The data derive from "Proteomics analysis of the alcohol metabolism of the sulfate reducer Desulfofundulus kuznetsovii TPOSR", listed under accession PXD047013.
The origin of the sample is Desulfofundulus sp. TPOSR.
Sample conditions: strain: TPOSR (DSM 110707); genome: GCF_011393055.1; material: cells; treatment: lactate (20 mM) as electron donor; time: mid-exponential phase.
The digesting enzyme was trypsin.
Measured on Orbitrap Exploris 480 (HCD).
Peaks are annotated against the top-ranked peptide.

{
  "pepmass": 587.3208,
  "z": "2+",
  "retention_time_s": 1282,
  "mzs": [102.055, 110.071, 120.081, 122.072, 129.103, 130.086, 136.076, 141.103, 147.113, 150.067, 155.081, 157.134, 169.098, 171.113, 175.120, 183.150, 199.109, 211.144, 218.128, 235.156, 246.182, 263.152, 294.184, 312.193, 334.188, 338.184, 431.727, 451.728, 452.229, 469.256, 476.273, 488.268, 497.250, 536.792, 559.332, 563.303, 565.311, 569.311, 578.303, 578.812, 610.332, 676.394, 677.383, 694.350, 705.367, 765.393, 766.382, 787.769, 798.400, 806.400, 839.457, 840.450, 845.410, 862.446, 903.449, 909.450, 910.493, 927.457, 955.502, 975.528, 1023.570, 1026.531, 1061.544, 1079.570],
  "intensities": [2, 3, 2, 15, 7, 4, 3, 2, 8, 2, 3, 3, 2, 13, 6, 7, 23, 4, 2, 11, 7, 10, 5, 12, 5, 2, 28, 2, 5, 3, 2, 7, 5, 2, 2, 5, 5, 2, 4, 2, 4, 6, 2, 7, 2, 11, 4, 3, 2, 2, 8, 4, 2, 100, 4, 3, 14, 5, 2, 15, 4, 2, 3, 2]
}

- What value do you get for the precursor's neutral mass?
  1172.627 Da, which is the difference m/z − 1.00728 multiplied by 2.

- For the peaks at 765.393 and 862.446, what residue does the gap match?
  Peak-to-peak difference 97.053; matches proline (P), residue mass 97.053.

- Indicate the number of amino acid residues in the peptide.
  Length: 10 residues.

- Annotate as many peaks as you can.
  y1 = 175.12; y2 = 338.18; y4 = 565.31; y5 = 694.35; y6 = 765.39; y7 = 862.45; y7++ = 431.73; y8 = 975.53; y8++ = 488.27; y9++ = 536.79; b2 = 199.11; b3 = 312.19; b3-H2O = 294.18; a2 = 171.11; PA-CO internal = 141.10; PA internal = 169.10; PL-CO internal = 183.15; PL internal = 211.14; immonium E = 102.06; immonium Y = 136.08

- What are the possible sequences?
  TPLPAEQVYR (near certain)

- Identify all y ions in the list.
  y1, y2, y4, y5, y6, y7, y8 and y9.